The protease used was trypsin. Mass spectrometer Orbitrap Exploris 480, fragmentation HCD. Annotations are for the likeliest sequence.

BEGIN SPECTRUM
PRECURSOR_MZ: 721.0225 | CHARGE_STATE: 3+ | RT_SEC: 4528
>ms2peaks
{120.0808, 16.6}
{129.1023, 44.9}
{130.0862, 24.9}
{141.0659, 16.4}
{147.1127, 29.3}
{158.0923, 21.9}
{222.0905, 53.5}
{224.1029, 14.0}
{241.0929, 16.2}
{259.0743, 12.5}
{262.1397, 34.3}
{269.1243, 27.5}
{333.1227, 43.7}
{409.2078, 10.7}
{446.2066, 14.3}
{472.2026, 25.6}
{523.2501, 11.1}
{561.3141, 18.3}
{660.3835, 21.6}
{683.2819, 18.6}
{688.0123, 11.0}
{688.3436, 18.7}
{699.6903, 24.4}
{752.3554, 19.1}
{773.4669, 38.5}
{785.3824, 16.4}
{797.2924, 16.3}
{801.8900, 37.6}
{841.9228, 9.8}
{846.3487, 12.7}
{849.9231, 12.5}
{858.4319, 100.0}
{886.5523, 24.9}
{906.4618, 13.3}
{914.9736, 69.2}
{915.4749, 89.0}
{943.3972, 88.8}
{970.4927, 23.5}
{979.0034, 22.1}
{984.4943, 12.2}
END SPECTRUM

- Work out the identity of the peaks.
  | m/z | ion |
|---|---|
| 120.0808 | Imm-F |
| 129.1023 | y1-H2O+ |
| 130.0862 | y1-NH3+ |
| 147.1127 | y1+ |
| 262.1397 | y2+ |
| 269.1243 | b2-CH4SO+ |
| 333.1227 | b2+ |
| 409.2078 | y3+ |
| 446.2066 | b3+ |
| 472.2026 | y7++ |
| 523.2501 | y4+ |
| 561.3141 | int ERFK |
| 683.2819 | y5+ |
| 699.6903 | parent-CH4SO+++ |
| 752.3554 | y11++ |
| 797.2924 | int PYC[Carbamidomethyl]NFD |
| 801.8900 | y12++ |
| 846.3487 | y6+ |
| 849.9231 | y13-NH3++ |
| 858.4319 | y13++ |
| 906.4618 | y14-NH3++ |
| 914.9736 | y14++ |
| 915.4749 | y14++ isotope |
| 943.3972 | y7+ |
| 970.4927 | y15-NH3++ |
| 979.0034 | y15++ |

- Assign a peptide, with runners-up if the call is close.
  1. [Carbamidomethyl]-M[Oxidation]QILVERFKPYC[Carbamidomethyl]NFDK (0.90)

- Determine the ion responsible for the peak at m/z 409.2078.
  m/z 409.2078, ion y3+, the last 3 residues (FDK), charge 1+.

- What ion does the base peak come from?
  Identity of m/z 858.4319: y13++ - the last 13 residues (LVERFKPYCNFDK), charge 2+.